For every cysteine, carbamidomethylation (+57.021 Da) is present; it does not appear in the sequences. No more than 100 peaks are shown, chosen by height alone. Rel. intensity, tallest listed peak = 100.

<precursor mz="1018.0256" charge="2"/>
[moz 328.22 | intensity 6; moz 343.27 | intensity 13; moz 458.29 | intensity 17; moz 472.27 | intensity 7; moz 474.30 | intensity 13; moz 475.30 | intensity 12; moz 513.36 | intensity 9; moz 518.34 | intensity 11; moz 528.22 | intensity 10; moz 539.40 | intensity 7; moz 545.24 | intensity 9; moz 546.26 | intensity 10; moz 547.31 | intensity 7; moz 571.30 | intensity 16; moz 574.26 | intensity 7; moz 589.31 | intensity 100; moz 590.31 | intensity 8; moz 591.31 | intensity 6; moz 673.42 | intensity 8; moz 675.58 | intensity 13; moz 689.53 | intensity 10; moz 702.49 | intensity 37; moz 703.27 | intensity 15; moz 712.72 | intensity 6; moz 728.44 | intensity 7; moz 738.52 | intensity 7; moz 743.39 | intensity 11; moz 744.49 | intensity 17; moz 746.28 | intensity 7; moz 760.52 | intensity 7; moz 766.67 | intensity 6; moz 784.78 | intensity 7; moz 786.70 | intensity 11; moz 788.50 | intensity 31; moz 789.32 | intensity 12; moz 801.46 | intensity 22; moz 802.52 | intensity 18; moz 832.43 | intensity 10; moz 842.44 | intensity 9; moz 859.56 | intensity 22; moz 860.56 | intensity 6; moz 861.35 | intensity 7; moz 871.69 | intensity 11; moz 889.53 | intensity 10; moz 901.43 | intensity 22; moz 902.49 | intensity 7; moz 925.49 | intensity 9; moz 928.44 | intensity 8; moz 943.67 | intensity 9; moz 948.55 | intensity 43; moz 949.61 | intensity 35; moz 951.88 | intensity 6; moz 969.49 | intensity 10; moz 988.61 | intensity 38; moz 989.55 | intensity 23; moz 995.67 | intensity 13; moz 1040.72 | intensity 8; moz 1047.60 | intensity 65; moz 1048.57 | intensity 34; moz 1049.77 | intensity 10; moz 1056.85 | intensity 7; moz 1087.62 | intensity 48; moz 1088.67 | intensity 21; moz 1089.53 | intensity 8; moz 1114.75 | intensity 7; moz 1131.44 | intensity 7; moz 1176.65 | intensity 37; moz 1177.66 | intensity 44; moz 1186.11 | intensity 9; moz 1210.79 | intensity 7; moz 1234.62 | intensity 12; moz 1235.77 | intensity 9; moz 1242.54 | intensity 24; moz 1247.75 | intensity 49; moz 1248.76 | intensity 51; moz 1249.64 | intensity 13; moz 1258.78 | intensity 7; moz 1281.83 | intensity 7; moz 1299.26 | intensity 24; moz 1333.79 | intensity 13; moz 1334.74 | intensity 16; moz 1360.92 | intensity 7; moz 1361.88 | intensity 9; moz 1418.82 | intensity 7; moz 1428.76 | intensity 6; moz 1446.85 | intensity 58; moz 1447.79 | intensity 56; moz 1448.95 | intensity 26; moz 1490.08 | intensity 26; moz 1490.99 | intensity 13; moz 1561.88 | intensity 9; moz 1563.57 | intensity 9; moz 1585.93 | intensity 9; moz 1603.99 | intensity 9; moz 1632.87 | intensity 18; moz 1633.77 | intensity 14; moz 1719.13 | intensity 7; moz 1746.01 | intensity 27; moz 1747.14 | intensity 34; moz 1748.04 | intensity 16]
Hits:
  VADFIELAEVM[Oxidation]VLDALDR 0.99
Mods: oxidation on M11 | Elemental formula: C90H147N21O30S | Backbone bonds with an ion: 12 of 17 | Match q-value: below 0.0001 | Organism: Cutibacterium granulosum | Precursor neutral mass: 2034.037 Da | Order not shown by the fragments: V1-I5, D17-R18
Peak annotations:
| m/z | ion |
|---|---|
| 474.30 | y4 |
| 518.34 | a5 |
| 546.26 | b5 |
| 571.30 | y5-H2O |
| 589.31 | y5 |
| 590.31 | y5 isotope |
| 702.49 | y6 |
| 760.52 | a7 |
| 788.50 | b7 |
| 789.32 | b7 isotope |
| 801.46 | y7 |
| 859.56 | b8 |
| 860.56 | b8 isotope |
| 948.55 | y8 |
| 988.61 | b9 |
| 989.55 | b9 isotope |
| 1047.60 | y9 |
| 1048.57 | y9 isotope |
| 1087.62 | b10 |
| 1088.67 | b10 isotope |
| 1176.65 | y10 |
| 1234.62 | b11 |
| 1235.77 | b11 isotope |
| 1247.75 | y11 |
| 1333.79 | b12 |
| 1360.92 | y12 |
| 1418.82 | a13 |
| 1428.76 | b13-H2O |
| 1446.85 | b13 |
| 1447.79 | b13 isotope |
| 1561.88 | b14 |
| 1585.93 | y14-NH3 |
| 1632.87 | b15 |
| 1633.77 | b15 isotope |
| 1746.01 | b16 |
| 1747.14 | b16 isotope |

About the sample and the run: Sampled organism(s): Cutibacterium granulosum DSM 20700. Proteolytic enzyme: trypsin. Acquisition details: instrument Orbitrap Fusion Lumos, fragmentation CID. Fragments were measured at unit resolution, so match them within 0.5 m/z.